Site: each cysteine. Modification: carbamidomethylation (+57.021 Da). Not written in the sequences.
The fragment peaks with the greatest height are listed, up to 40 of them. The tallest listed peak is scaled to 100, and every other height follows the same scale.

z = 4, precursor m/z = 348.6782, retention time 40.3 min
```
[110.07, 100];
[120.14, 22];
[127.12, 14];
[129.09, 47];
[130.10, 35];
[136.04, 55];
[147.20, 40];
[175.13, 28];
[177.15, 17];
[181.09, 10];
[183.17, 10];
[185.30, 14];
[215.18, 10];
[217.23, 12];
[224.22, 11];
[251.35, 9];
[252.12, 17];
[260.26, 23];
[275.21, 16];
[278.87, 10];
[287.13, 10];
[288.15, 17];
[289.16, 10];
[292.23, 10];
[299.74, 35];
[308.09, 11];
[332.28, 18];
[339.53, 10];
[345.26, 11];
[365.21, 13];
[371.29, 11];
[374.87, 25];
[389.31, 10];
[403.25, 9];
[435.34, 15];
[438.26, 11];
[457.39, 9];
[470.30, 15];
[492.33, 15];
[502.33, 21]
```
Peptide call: M[Oxidation]APIHHHYELK (probable)
PTMs: oxidation on M1
Mass error: +1.5 ppm
Matched intensity: 44%
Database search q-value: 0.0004
Precursor neutral mass: 1390.684 Da
Residues the ladder does not order: M1-H6, H7-Y8
Assigned peaks:
- imm(H), 110.07
- a1, 120.14
- y1-H2O, 129.09
- imm(Y), 136.04
- y1, 147.20
- y2, 260.26
- a3, 288.15
- y5(2+), 345.26
- y3, 389.31
- b8(2+), 502.33

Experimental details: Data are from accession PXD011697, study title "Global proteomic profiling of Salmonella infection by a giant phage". The sample comes from Salmonella phage SPN3US. Experimental condition: material: cells; medium: M9CA medium with glucose. Digest: trypsin. Tandem mass spectra were obtained on Orbitrap Fusion Lumos. Fragments were measured at unit resolution, so match them within 0.5 m/z.